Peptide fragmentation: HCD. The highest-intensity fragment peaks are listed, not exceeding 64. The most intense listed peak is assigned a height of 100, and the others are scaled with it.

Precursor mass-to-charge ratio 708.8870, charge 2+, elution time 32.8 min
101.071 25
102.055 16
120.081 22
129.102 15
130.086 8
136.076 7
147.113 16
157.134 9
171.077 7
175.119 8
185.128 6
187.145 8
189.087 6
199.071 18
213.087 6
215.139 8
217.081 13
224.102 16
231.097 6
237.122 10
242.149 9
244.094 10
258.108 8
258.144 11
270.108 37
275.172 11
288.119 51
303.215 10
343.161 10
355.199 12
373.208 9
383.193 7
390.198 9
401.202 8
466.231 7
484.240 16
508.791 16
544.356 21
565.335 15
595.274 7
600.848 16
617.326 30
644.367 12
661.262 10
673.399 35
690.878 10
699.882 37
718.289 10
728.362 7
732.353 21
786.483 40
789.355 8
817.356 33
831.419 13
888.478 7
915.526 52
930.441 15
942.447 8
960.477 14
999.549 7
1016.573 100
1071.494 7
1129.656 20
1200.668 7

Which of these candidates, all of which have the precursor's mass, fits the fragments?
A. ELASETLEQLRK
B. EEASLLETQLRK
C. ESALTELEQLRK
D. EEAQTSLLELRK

It's C: ESALTELEQLRK.

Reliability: very strong
Matched peaks: Imm-Q 101.07, a1 102.06, y1-18 129.10, y1-17 130.09, y1 147.11, int. AL-28 157.13, int. AL 185.13, int. LT-28 187.15, a2 189.09, b2-18 199.07, int. TE-18 213.09, int. LT 215.14, b2 217.08, int. TE 231.10, int. QL 242.15, int. EQ 258.11, b3-18 270.11, b3 288.12, y2 303.22, a4 373.21, b4-18 383.19, b4 401.20, b5-18 484.24, y8^2 508.79, y4 544.36, y9^2 565.34, y10^2 600.85, y11^2 644.37, y5 673.40, p-18^2 699.88, y6 786.48, y7 915.53, y8-17 999.55, y8 1016.57, y9 1129.66